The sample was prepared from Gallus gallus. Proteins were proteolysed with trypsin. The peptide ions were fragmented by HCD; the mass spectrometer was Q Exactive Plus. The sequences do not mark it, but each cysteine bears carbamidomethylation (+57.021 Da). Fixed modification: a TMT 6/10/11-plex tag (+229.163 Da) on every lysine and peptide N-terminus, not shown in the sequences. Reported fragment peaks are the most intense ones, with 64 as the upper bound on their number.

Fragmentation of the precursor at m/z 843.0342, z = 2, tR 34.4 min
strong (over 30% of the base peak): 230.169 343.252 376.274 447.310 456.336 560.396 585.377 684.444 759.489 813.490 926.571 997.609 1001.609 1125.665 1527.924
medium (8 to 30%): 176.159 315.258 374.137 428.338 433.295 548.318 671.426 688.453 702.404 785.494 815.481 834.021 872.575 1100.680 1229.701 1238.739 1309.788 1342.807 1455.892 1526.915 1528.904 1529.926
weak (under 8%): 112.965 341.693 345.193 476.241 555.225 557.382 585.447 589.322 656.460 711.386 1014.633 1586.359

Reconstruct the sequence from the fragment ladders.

Precursor m/z 843.0342 at 2+ works out to 1684.054 Da neutral mass.

Start at 19.018 (water plus a proton) and follow the y series from the C-terminus:
y1 376.274: +357.256 = K(+229.16)
y2 447.310: +71.036 = A
y3 560.396: +113.086 = L/I
y4 688.453: +128.057 = Q
y5 759.489: +71.036 = A
y6 872.575: +113.086 = L/I
y7 1001.609: +129.034 = E
y8 1100.680: +99.071 = V
y10 1342.807: +242.127 = a gap, perhaps E + L/I
The whole peptide (MH+) lies 342.25 above the last y ion, matching L/I with the terminal +229.16

The b ladder begins at 1.007 (a proton) and is read from the N-terminus:
b1 343.252: +342.245 = L/I with the terminal +229.16
b2 456.336: +113.084 = L/I
b3 585.377: +129.041 = E
b4 684.444: +99.067 = V
b5 813.490: +129.046 = E
b6 926.571: +113.081 = L/I
b7 997.609: +71.038 = A
b8 1125.665: +128.056 = Q
b9 1238.739: +113.074 = L/I
b10 1309.788: +71.049 = A
From the final b ion to the whole peptide (MH+ minus water): 357.26 = K(+229.16)

Spectrum assigned to LLEVELAQLAK (calc. 1684.054 Da). Caveat: nothing in these steps tells L from I.

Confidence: firm
Fragment ions: 230.169 [whole tag], 315.258 [a1], 343.252 [b1], 376.274 [y1], 428.338 [a2], 447.310 [y2], 456.336 [b2], 557.382 [a3], 560.396 [y3], 585.377 [b3], 671.426 [y4-NH3], 684.444 [b4], 688.453 [y4], 759.489 [y5], 785.494 [a5], 813.490 [b5], 834.021 [precursor-H2O 2+], 872.575 [y6], 926.571 [b6], 997.609 [b7], 1001.609 [y7], 1100.680 [y8], 1125.665 [b8], 1238.739 [b9], 1309.788 [b10], 1342.807 [y10]